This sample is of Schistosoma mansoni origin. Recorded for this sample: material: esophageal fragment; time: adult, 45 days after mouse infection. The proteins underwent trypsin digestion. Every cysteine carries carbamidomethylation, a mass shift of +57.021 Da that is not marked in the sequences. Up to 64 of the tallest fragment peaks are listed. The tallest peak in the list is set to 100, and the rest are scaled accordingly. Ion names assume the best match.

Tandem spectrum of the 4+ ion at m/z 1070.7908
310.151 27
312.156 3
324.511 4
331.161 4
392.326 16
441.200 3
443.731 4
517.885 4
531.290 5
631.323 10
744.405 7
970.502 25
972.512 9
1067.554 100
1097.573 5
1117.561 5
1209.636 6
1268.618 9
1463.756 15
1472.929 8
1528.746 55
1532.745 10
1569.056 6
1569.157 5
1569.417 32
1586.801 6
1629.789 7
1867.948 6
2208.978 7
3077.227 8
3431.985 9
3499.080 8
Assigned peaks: b3 (310.151); y5 (631.323); y6 (744.405); y8 (970.502); y9 (1067.554); y11 (1268.618); y13 (1528.746); y14 (1629.789)
Likeliest peptide: AHTPATLGLCLRDPATEKFETLDITPYSNPPELPEVMR
How sure: 60%
Neutral mass: 4279.134 Da